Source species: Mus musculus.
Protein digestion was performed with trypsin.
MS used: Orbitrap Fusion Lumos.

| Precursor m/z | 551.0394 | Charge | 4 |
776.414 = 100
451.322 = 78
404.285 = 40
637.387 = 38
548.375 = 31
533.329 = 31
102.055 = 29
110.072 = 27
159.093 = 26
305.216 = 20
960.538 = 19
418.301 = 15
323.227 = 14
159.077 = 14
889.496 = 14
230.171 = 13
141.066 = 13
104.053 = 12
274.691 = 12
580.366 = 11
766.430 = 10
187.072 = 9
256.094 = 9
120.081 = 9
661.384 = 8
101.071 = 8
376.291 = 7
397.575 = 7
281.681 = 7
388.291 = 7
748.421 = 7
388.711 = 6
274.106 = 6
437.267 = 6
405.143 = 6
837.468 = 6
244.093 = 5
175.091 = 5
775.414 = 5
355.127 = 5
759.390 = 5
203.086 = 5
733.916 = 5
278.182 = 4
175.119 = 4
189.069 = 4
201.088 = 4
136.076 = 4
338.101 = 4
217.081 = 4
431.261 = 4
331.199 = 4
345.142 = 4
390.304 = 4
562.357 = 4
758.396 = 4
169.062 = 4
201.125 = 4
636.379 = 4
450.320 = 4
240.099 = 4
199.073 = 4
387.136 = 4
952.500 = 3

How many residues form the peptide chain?
The peptide is 15 residues long.

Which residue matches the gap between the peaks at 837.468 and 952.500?
A difference of 115.032 is observed; it matches aspartate (D), residue mass 115.027.

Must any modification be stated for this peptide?
Yes, it is modified: a TMTpro tag on the N-terminus and a TMTpro tag on K15.

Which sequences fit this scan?
(tmtpro)-VEQDLAMGTDAEGEK(tmtpro), 99%

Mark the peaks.
immonium Q: 101.07
immonium E: 102.06
immonium M: 104.05
internal GT-H2O: 141.07
internal GT: 159.08
internal AM-CO: 175.09
internal DA: 187.07
internal MG: 189.07
internal TD-H2O: 199.07
internal AE: 201.09
internal AM: 203.09
internal TD: 217.08
internal QD: 244.09
internal GTD-H2O: 256.09
internal GTD: 274.11
y_2-H2O 2+: 281.68
intact tag: 305.22
internal GTDA: 345.14
a_1: 376.29
b_1: 404.29
internal MGTD: 405.14
y_1: 451.32
b_2: 533.33
y_2-H2O: 562.36
y_2: 580.37
y_3: 637.39
b_3: 661.38
y_4-H2O: 748.42
b_4-NH3: 759.39
y_4: 766.43
b_4: 776.41
y_5: 837.47
b_5: 889.50
y_6: 952.50
b_6: 960.54